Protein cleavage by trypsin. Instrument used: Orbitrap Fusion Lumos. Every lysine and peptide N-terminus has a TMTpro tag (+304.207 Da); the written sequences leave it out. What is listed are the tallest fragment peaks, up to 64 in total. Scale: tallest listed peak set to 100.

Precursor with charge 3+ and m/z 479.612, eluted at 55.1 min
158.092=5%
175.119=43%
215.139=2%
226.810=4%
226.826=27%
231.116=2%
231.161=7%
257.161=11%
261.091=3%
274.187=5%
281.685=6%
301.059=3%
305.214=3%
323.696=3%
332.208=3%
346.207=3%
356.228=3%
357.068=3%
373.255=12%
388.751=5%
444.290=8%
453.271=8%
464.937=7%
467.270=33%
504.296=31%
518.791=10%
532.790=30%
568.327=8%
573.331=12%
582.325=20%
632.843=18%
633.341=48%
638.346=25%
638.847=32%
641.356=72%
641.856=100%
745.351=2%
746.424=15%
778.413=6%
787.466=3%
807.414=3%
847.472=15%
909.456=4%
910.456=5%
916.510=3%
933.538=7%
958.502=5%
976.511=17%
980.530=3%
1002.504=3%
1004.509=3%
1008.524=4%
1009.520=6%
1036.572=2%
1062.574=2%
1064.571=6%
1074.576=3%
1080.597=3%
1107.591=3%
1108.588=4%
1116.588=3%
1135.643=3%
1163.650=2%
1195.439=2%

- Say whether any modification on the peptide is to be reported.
  None.

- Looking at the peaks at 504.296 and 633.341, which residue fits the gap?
  The spacing comes out at 129.045. That corresponds to glutamate (E), residue mass 129.043.

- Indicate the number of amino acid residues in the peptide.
  Number of residues: 9.

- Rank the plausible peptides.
  RETLEMVVR
Chance of being right: 99%

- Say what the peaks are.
  y5 633.341
y1 175.119
b5++ 467.270
y4 504.296
b6++ 532.790
b7++ 582.325
y8 976.511
y7 847.472
y6 746.424
y3 373.255
b2-NH3 573.331
y2-NH3 257.161
b5 933.538
b1++ 231.161
b6 1064.571
y1-NH3 158.092
y2 274.187
y8-H2O 958.502
a7 1135.643
b3++ 346.207
b4-NH3 787.466
b5-NH3 916.510
y3-NH3 356.228
internal EM 261.091
cleaved tag 305.214
b7 1163.650
a6 1036.572
internal TL 215.139
internal MV 231.116

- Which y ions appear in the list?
  y1, y2, y3, y4, y5, y6, y7 and y8.